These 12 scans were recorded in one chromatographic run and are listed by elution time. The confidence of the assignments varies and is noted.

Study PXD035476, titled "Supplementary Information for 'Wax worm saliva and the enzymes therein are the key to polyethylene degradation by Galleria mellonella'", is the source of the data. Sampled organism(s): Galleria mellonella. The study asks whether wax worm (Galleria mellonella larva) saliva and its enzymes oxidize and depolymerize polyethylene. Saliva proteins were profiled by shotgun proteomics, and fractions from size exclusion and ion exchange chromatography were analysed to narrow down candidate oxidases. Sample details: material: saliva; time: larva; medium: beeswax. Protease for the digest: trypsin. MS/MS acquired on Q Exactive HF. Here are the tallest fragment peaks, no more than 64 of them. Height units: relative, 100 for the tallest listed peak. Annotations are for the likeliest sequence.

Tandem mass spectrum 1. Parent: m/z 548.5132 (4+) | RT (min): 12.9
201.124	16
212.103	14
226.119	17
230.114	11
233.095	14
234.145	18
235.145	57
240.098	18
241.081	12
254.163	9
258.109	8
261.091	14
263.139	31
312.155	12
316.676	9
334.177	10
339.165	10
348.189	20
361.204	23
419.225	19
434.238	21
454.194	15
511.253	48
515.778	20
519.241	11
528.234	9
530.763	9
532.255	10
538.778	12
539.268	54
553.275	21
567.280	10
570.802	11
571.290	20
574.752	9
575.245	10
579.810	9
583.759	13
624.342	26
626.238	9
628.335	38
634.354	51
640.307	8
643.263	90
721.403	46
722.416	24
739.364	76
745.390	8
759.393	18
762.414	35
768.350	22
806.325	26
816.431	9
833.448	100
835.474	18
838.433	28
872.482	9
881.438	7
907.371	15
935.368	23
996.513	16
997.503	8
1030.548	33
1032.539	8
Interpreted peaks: b2 = 254.163; y11^3 = 419.225; y9^2 = 515.778; b4 = 528.234; y4 = 532.255; y10-H2O^2 = 570.802; y10-NH3^2 = 571.290; y10^2 = 579.810; b5-NH3 = 626.238; y11^2 = 628.335; b5 = 643.263; y6 = 759.393; b6 = 806.325; y7 = 872.482; a7 = 907.371; b7 = 935.368; y9 = 1030.548
Ranked matches:
#1 RPC(cam)NDYEPQGTIARPQC(cam)K as its M+1 isotope (confidence 99%)

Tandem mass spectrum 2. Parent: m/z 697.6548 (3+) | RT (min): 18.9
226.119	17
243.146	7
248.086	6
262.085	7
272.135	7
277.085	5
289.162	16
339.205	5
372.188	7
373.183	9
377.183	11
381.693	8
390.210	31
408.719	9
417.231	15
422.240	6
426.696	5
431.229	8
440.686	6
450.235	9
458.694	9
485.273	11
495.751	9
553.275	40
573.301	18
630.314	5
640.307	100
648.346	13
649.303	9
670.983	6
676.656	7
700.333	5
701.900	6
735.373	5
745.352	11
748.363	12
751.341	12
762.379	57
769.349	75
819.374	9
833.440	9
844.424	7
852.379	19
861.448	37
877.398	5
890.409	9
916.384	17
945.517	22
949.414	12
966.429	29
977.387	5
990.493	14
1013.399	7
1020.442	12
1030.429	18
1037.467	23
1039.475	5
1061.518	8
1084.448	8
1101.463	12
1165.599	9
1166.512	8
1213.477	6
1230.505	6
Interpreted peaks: int(NM(ox)) = 262.085; y2-NH3 = 272.135; int(M(ox)E) = 277.085; y2 = 289.162; b3-NH3 = 339.205; y3-NH3 = 373.183; int(YNV) = 377.183; b6^2 = 381.693; y3 = 390.210; y7-CH4SO^2 = 426.696; b7^2 = 431.229; y7^2 = 458.694; b4 = 485.273; b8^2 = 495.751; y4 = 553.275; y5 = 640.307; b6-NH3 = 745.352; y6-H2O = 751.341; b6 = 762.379; y6 = 769.349; b7-NH3 = 844.424; b7 = 861.448; y7 = 916.384; y8-CH4SO = 966.429; b8 = 990.493; y8-NH3 = 1013.399; y8 = 1030.429; y9-CH4SO = 1037.467; y9-NH3 = 1084.448; y9 = 1101.463; y10-CH4SO = 1166.512; y10-NH3 = 1213.477; y10 = 1230.505
Ranked matches:
#1 (cam)-IGKEYNVEANM(ox)ESYTNR (confidence 45%)
#2 IGK(cam)EYNVEANM(ox)ESYTNR (confidence 25%)
These differ only in where the modification sits.

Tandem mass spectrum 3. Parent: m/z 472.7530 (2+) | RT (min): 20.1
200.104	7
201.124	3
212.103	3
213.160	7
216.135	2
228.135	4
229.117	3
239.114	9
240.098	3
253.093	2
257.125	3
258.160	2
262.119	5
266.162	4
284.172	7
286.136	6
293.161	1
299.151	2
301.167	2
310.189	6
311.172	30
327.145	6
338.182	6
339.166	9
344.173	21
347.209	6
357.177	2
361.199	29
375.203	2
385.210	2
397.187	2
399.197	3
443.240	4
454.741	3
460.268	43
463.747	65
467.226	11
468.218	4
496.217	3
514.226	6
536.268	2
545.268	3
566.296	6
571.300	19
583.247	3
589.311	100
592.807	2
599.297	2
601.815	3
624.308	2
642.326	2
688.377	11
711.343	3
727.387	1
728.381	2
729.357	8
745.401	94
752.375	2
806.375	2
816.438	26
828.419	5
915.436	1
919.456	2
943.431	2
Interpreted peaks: b2 = 200.104; int(VE-CO) = 201.124; int(AGV) = 228.135; int(VE) = 229.117; b3-H2O = 239.114; b3-NH3 = 240.098; b3 = 257.125; b4-H2O = 338.182; b4-NH3 = 339.166; y2-NH3 = 344.173; int(AGVE) = 357.177; y2 = 361.199; int(GVEV) = 385.210; y3-NH3 = 443.240; y3 = 460.268; parent-H2O^2 = 463.747; b5-H2O = 467.226; b6-H2O = 566.296; y4-H2O = 571.300; y4 = 589.311; y5 = 688.377; y6-H2O = 727.387; y6-NH3 = 728.381; y6 = 745.401; b7-H2O = 752.375; y7 = 816.438
Ranked matches:
#1 QAGVEVWR (confidence 99%)

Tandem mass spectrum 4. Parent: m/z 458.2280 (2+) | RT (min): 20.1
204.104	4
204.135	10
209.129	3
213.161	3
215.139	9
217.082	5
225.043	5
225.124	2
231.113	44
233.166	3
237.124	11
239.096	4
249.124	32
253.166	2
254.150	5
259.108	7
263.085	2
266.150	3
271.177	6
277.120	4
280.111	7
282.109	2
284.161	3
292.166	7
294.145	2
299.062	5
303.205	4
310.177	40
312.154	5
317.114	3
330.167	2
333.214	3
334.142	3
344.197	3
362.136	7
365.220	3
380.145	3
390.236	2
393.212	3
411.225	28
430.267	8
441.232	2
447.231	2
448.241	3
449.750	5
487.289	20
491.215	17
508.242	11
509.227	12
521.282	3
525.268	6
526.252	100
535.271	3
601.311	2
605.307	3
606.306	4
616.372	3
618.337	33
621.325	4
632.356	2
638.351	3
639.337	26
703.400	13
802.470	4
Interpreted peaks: int(N(deam)T) = 217.082; a2 = 249.124; b2-H2O = 259.108; b2 = 277.120; y2-H2O = 292.166; y2 = 310.177; int(IN(deam)T-H2O) = 312.154; int(IN(deam)T) = 330.167; int(N(deam)TY-H2O) = 362.136; int(N(deam)TY) = 380.145; y3-H2O = 393.212; y3 = 411.225; y4-H2O = 508.242; y4-NH3 = 509.227; y4 = 526.252; y5-H2O = 621.325; y5 = 639.337
Ranked matches:
#1 EFIN(deam)TYK (confidence 98%)

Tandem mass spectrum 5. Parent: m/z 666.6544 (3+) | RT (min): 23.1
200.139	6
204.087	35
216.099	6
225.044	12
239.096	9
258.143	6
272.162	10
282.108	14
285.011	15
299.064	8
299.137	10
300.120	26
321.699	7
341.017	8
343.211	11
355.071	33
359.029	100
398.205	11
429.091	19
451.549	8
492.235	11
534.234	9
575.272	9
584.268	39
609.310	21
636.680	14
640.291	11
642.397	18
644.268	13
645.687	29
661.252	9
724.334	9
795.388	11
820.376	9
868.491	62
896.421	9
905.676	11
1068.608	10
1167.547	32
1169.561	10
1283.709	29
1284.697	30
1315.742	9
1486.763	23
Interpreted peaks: int(TIG) = 272.162; b3-H2O = 300.120; y3 = 343.211; y9^2 = 492.235; y11-H2O^2 = 575.272; y11^2 = 584.268; y5 = 609.310; y12-NH3^2 = 640.291; y6 = 724.334; y7 = 795.388; y8 = 896.421; y11 = 1167.547
Ranked matches:
#1 DTTIGITEPSSTAN(deam)HEPAR (confidence 90%)

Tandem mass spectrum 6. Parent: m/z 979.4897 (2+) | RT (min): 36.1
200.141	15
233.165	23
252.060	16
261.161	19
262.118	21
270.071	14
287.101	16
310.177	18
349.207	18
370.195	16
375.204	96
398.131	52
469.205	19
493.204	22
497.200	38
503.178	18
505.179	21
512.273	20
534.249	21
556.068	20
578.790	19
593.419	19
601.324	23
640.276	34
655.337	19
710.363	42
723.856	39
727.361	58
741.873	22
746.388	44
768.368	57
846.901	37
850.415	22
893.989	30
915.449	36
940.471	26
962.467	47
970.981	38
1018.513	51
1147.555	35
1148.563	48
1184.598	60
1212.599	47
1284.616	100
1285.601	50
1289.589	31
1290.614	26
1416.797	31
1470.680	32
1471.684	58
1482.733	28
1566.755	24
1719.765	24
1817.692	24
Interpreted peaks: none made
Ranked matches: unknown

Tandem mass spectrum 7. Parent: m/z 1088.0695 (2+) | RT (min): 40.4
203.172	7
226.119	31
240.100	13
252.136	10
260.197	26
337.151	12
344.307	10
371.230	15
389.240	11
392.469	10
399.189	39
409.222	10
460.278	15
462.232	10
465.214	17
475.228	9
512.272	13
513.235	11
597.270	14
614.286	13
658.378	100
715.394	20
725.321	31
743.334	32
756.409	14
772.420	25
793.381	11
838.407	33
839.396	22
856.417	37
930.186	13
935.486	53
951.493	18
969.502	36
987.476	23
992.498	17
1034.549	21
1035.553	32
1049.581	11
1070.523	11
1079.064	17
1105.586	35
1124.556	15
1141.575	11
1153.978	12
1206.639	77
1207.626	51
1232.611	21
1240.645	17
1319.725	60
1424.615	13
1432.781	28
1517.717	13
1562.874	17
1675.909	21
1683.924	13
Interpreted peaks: b2-H2O = 240.100; y2 = 260.197; y3-H2O = 371.230; y3 = 389.240; int(PTAE) = 399.189; y4 = 460.278; int(PTAEI) = 512.272; b5-NH3 = 597.270; b5 = 614.286; y6 = 658.378; b6-H2O = 725.321; b6 = 743.334; y7 = 772.420; b7-H2O = 838.407; b7-NH3 = 839.396; b7 = 856.417; y8 = 935.486; b8-H2O = 951.493; b8 = 969.502; y9 = 1034.549; parent-H2O^2 = 1079.064; y10 = 1105.586; b10-NH3 = 1124.556; b10 = 1141.575; y11 = 1206.639; b11 = 1240.645; y12 = 1319.725; y15 = 1675.909
Ranked matches:
#1 EQGK(cam)NELITAVYNPTAEIK (confidence 60%)
#2 (cam)-EQGKNELITAVYNPTAEIK (confidence 10%)
These differ only in where the modification sits.

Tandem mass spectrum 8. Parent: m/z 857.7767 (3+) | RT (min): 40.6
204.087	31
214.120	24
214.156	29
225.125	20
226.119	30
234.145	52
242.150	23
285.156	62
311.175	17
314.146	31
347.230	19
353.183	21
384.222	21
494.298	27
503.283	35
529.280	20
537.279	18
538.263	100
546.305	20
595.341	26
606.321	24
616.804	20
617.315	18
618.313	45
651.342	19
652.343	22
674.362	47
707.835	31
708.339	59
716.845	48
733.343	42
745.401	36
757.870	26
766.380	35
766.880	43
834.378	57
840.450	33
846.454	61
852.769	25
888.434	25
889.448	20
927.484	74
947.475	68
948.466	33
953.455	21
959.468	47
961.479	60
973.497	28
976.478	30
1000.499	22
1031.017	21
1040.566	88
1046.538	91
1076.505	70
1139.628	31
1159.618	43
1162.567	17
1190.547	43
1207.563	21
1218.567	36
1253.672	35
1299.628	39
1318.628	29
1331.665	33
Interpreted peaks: int(NV) = 214.120; y2 = 234.145; y3 = 347.230; y4 = 494.298; b4-NH3 = 529.280; b4 = 546.305; y5 = 595.341; b5 = 674.362; b12-H2O^2 = 707.835; b12-NH3^2 = 708.339; b12^2 = 716.845; b6 = 745.401; b13-NH3^2 = 757.870; b13^2 = 766.380; b13^2+i = 766.880; y8 = 840.450; b7 = 846.454; y9 = 927.484; b8 = 961.479; y10 = 1040.566; b9 = 1076.505; y11 = 1139.628; b10 = 1190.547; y12 = 1253.672; b11 = 1318.628
Ranked matches:
#1 RLEFQATN(deam)DNKNVLSGSTTFISK (confidence 98%)

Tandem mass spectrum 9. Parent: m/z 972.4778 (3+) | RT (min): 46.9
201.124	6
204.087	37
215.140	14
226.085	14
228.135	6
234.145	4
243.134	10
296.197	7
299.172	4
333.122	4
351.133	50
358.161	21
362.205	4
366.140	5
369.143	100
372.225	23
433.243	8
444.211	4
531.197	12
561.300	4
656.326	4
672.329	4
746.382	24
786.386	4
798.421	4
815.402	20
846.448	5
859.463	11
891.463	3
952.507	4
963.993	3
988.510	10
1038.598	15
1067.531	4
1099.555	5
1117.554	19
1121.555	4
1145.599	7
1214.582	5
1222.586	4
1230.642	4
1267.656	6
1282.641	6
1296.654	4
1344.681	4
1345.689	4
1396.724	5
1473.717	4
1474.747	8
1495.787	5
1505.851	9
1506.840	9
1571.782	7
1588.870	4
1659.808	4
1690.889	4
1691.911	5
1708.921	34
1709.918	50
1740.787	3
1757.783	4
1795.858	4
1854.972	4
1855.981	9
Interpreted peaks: a2 = 215.140; y2 = 234.145; b2 = 243.134; int(LGQ) = 299.172; b3 = 358.161; y3 = 362.205; y4 = 433.243; y5 = 561.300; b6 = 656.326; y6-NH3 = 672.329; y7 = 746.382; y8 = 859.463; y9 = 988.510; y10-H2O = 1099.555; y10 = 1117.554; y19-NH3^2 = 1121.555; y21^2 = 1222.586; y11 = 1230.642; y12 = 1344.681; y12+i = 1345.689; y13 = 1473.717; y14 = 1659.808
Ranked matches:
#1 IEDLGQQTQNKWENIEELGQQAQSK as its M+1 isotope (confidence 60%)
#2 IEDLGQQTQN(deam)KWENIEELGQQAQSK (confidence 25%)
#3 IEDLGQQTQ(deam)NKWENIEELGQQAQSK (confidence 5%)
#4 IEDLGQQ(deam)TQNKWENIEELGQQAQSK (confidence 5%)
The extra dalton could be deamidation or an isotope peak.

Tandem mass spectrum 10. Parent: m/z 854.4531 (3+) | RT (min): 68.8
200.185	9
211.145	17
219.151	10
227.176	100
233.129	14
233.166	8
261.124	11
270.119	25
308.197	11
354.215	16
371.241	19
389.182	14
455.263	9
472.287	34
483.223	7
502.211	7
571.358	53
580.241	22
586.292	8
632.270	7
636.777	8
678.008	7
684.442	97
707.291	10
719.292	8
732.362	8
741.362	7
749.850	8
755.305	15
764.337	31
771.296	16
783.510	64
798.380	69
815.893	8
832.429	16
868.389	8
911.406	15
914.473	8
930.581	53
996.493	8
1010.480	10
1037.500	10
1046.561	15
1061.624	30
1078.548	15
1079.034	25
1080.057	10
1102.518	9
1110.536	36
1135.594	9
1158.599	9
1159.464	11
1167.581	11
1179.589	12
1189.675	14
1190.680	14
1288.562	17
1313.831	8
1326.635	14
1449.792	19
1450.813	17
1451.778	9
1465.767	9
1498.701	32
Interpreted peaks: int(LP) = 211.145; b2 = 227.176; int(PY-CO) = 233.129; int(PY) = 261.124; y3-NH3 = 354.215; y3 = 371.241; int(PYQ) = 389.182; y4-NH3 = 455.263; y4 = 472.287; y5 = 571.358; y6 = 684.442; y7 = 783.510; y8 = 930.581; y18^2 = 996.493; y9 = 1061.624; b11 = 1110.536; y10 = 1189.675; y10+i = 1190.680; y12 = 1449.792; b14 = 1498.701
Ranked matches:
#1 LLLPMGSHGGM(ox)PYQMFVIVTPVR as its M+2 isotope (confidence 90%)
#2 LLLPM(ox)GSHGGMPYQMFVIVTPVR as its M+2 isotope (confidence 10%)
These differ only in where the modification sits.

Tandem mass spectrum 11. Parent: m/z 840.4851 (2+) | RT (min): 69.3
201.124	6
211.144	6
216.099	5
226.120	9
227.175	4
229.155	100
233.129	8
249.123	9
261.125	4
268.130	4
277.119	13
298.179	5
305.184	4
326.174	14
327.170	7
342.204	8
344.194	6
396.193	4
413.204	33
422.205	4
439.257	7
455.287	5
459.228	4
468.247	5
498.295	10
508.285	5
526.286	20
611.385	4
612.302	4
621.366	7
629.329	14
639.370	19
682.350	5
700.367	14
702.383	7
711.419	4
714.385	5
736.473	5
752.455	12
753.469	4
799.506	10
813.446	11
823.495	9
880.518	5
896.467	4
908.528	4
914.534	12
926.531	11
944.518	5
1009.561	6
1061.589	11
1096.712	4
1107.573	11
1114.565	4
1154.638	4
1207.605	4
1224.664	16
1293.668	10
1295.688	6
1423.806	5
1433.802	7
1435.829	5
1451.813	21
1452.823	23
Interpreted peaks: y2-H2O = 211.144; int(TN) = 216.099; int(IL) = 227.175; y2 = 229.155; b3 = 298.179; int(PLD) = 326.174; int(LDI) = 342.204; int(TNK) = 344.194; b4 = 413.204; int(PLDI) = 439.257; int(LDIL) = 455.287; a5 = 498.295; b5 = 526.286; b6-H2O = 621.366; b6 = 639.370; b7 = 752.455; b8 = 823.495; b9 = 880.518; b10 = 1009.561; b14-H2O = 1433.802; b14 = 1451.813; b14+i = 1452.823
Ranked matches:
#1 SPLDILLAGETNKVPL (confidence 98%)

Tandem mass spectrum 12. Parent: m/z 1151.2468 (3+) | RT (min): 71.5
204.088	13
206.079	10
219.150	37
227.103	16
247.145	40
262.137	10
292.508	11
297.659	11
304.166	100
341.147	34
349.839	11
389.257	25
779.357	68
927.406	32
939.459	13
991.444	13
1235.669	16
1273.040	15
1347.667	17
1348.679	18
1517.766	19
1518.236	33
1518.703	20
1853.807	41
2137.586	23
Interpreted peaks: a2 = 219.150; int(PE) = 227.103; b2 = 247.145; y2 = 262.137; b3 = 304.166; int(PEN) = 341.147; y7 = 779.357; y16^2 = 927.406; y17^2 = 991.444; y16 = 1853.807
Ranked matches:
#1 FVGLPENPTSVTLIKPPFVMEDC(cam)VPFASDDK as its M+2 isotope (confidence 60%)